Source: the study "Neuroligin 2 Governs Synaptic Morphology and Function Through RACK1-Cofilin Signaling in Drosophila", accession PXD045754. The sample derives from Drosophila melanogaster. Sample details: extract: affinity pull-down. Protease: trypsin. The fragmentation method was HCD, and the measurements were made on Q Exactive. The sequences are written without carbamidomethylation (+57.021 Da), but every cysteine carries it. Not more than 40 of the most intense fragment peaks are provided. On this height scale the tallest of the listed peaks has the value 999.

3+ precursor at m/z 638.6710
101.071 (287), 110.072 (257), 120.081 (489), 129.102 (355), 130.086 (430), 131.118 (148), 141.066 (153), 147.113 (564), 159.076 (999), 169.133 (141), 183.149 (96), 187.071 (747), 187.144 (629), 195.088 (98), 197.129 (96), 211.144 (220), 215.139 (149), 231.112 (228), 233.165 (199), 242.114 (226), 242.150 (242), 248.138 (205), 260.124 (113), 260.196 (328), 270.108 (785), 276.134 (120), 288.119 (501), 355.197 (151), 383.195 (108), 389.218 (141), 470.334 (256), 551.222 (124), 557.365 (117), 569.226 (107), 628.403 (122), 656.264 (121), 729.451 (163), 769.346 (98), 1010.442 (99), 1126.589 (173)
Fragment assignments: [(147.113, "y_1 +K"), (260.196, "y_2 +I"), (187.144, "y_3++ +L"), (470.334, "y_4 +P"), (557.365, "y_5 +S"), (628.403, "y_6 +A"), (729.451, "y_7 +T"), (187.071, "b_2 +DA"), (288.119, "b_3 +T"), (129.102, "y_1-H2O"), (130.086, "y_1-NH3"), (270.108, "b_3-H2O"), (383.195, "b_4-H2O"), (159.076, "a_2"), (260.124, "a_3"), (183.149, "internal PL-CO"), (195.088, "internal GH"), (197.129, "internal TL-H2O"), (211.144, "internal PL"), (215.139, "internal TL"), (242.150, "internal LQ"), (248.138, "internal QF-CO"), (276.134, "internal QF"), (389.218, "internal LQF"), (101.071, "Imm-Q"), (110.072, "Imm-H"), (120.081, "Imm-F")]
Call: DATLQFLSDGHTASPLIK
Chance of being right: 99%
Alternative assignments: none
Modifications: none; Chemical formula: C85H136N22O28; Error: +0.9 ppm; Intensity explained: 81%; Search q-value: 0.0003; Source protein: Neuroligin (Nlg2, Q6NR70); Observed mass: 1912.991 Da; Stretches of unproven order: D1-A2, L4-H11